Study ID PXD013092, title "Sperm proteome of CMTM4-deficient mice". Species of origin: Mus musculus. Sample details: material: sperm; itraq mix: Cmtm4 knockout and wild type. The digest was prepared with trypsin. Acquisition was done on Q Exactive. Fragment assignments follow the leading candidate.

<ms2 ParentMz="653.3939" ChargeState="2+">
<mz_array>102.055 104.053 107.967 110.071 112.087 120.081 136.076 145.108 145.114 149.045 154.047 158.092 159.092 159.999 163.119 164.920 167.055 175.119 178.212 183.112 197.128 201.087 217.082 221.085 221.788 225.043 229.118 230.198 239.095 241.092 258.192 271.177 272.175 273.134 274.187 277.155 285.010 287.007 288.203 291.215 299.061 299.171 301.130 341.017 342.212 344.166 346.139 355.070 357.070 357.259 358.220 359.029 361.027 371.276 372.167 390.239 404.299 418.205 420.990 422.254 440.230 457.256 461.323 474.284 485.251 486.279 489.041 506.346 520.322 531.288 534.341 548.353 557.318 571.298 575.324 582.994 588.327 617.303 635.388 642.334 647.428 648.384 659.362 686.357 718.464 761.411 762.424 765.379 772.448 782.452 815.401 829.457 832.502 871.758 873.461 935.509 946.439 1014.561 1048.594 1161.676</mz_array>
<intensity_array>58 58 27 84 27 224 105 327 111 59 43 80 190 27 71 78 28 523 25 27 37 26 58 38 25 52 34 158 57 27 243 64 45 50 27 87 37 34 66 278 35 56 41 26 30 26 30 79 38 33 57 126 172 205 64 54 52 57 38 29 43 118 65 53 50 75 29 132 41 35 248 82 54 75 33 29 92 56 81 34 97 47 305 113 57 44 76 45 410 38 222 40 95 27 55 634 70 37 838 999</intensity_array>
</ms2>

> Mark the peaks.
* 175.119 = y1 +R
* 288.203 = y2 +I
* 474.284 = y3 +W
* 588.327 = y4 +N
* 659.362 = y5 +A
* 772.448 = y6 +L
* 935.509 = y7 +Y
* 1048.594 = y8 +L
* 258.192 = b1 +(+144.10)-L
* 371.276 = b2 +L
* 534.341 = b3 +Y
* 647.428 = b4 +L
* 718.464 = b5 +A
* 832.502 = b6 +N
* 158.092 = y1-NH3
* 271.177 = y2-NH3
* 457.256 = y3-NH3
* 571.298 = y4-NH3
* 642.334 = y5-NH3
* 230.198 = a1
* 506.346 = a3
* 273.134 = int NW-CO
* 277.155 = int LY
* 299.171 = int LAN
* 301.130 = int NW
* 372.167 = int ANW
* 390.239 = int LYL
* 485.251 = int LANW
* 112.087 = imm R-NH3
* 136.076 = imm Y
* 159.092 = imm W
* 145.108 = cleaved tag

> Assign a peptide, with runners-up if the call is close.
(+144.10)-LLYLANWIR
Posterior probability: 99%
Next best: nothing close

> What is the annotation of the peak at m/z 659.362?
m/z 659.362 corresponds to y5, i.e. the last 5 residues (ANWIR), charge 1+.

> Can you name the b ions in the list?
b1, b2, b3, b4, b5 and b6.

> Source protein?
ER lumen protein-retaining receptor 3 (Kdelr3, Q8R1L4), residues 160 to 168.